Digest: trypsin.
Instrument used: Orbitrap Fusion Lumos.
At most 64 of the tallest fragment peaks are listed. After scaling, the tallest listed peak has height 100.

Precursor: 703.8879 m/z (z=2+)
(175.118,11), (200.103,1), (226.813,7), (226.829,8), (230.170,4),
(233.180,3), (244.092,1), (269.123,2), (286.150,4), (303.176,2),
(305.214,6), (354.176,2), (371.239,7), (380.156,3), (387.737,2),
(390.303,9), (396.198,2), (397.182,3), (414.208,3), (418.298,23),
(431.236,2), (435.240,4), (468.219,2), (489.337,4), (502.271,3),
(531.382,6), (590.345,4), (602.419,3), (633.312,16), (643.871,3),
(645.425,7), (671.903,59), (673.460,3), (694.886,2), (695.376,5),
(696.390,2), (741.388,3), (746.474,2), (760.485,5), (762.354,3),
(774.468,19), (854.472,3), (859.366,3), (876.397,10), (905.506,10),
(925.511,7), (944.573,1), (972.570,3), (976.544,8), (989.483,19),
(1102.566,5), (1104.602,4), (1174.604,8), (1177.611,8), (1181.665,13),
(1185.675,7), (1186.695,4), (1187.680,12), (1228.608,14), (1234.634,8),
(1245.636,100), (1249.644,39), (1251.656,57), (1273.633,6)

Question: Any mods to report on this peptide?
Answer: Yes, namely a TMTpro tag on the N-terminus.

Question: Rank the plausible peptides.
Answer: [TMTpro]-LLNEMAQQR [99%]

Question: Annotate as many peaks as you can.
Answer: 175.12 is y1; 286.15 is y2-NH3; 303.18 is y2; 305.21 is cleaved tag; 390.30 is a1; 414.21 is y3-NH3; 418.30 is b1; 431.24 is y3; 502.27 is y4; 531.38 is b2; 633.31 is y5; 645.43 is b3; 694.89 is precursor-H2O++; 695.38 is precursor-NH3++; 746.47 is a4; 762.35 is y6; 774.47 is b4; 859.37 is y7-NH3; 876.40 is y7; 905.51 is b5; 976.54 is b6; 989.48 is y8; 1104.60 is b7
Probable second peptide in the scan: [TMTpro]-IALASPDM[Oxidation]IR, 2+, precursor 703.90. Ions: 435.24 is y3; 489.34 is b2; 602.42 is b3; 673.46 is b4; 760.49 is b5; 972.57 is b7